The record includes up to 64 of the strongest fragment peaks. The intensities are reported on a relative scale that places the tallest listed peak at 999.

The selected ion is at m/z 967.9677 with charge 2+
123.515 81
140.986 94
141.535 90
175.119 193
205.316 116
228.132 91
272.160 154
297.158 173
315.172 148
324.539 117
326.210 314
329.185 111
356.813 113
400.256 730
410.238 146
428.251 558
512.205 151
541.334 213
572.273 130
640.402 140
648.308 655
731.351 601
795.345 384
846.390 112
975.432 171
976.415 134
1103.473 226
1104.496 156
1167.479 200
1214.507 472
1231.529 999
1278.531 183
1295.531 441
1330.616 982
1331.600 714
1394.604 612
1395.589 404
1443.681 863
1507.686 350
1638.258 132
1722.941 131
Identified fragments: 175.119 y1 +R, 648.308 y5, 795.345 y6 +M(+15.99), 1167.479 y9 +QED, 1295.531 y10 +Q, 1394.604 y11 +V, 1507.686 y12 +I, 428.251 b5, 541.334 b6 +I, 640.402 b7 +V, 731.351 y6-CH4SO, 1103.473 y9-CH4SO, 1231.529 y10-CH4SO, 1443.681 y12-CH4SO, 297.158 b4-H2O, 410.238 b5-H2O, 400.256 a5, 272.160 internal-TGL
Peptide: GVTGLIVQQEDM(+15.99)PFNDR
ID confidence: 0.99
Mass error: +0.2 ppm; Explained intensity: 60%; Neutral mass: 1933.921 Da; Order not fixed by the main ion series: G1-L5, Q9-D11, P13-D16

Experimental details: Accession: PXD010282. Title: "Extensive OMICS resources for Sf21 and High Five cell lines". The study covers Spodoptera frugiperda and Trichoplusia ni. Conditions of this sample: strain: High Five; material: cells; extract: tryptic peptides, high pH reversed-phase prefractionated; method: MaxQuant Andromeda peak list, HCD FTMS. The proteins were cleaved with trypsin. The peak lists were processed by MaxQuant, which moves fragments of known charge to their 1+ m/z.